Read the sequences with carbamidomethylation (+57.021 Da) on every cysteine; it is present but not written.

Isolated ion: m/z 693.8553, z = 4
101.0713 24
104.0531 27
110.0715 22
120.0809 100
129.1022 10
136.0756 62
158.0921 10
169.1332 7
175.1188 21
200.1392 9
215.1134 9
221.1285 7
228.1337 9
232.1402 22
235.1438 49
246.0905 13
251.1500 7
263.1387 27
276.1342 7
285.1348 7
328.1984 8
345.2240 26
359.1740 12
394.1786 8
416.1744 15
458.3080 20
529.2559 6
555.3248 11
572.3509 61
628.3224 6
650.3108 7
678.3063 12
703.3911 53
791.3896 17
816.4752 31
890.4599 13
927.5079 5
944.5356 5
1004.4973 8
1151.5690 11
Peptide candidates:
- YVMFHLVNFKDGETFQLMNLLGR | 99%
Precursor mass error: -0.2 ppm | Matched intensity: 97% | Backbone bonds with an ion: 15 of 22 | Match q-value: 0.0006 | Protein match: RCG31965 (Mup5, A6KDY3) | Residues: 119-141 | Precursor neutral mass: 2771.392 Da | Residues whose order the peaks leave open: Y1-V2, F4-H5, K10-F15
Ion assignments:
| m/z | ion |
|---|---|
| 101.0713 | imm Q |
| 104.0531 | imm M |
| 110.0715 | imm H |
| 120.0809 | imm F |
| 136.0756 | imm Y |
| 158.0921 | y1-NH3 |
| 175.1188 | y1 |
| 200.1392 | internal NL-CO |
| 215.1134 | y2-NH3 |
| 228.1337 | internal NL |
| 232.1402 | y2 |
| 235.1438 | a2 |
| 246.0905 | internal MN |
| 251.1500 | internal HL |
| 263.1387 | b2 |
| 276.1342 | internal FQ |
| 285.1348 | internal FH |
| 328.1984 | y3-NH3 |
| 345.2240 | y3 |
| 359.1740 | internal LMN |
| 394.1786 | b3 |
| 416.1744 | internal MFH |
| 458.3080 | y4 |
| 529.2559 | internal MFHL |
| 555.3248 | y5-NH3 |
| 572.3509 | y5 |
| 628.3224 | y16 3+ |
| 650.3108 | a5 |
| 678.3063 | b5 |
| 703.3911 | y6 |
| 791.3896 | b6 |
| 816.4752 | y7 |
| 890.4599 | b7 |
| 927.5079 | y8-NH3 |
| 944.5356 | y8 |
| 1004.4973 | b8 |
| 1151.5690 | b9 |

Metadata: Origin (species): Rattus norvegicus. The sample: method: nanoLC-MS/MS, data-dependent acquisition, label-free. Digestion of the proteins employed trypsin.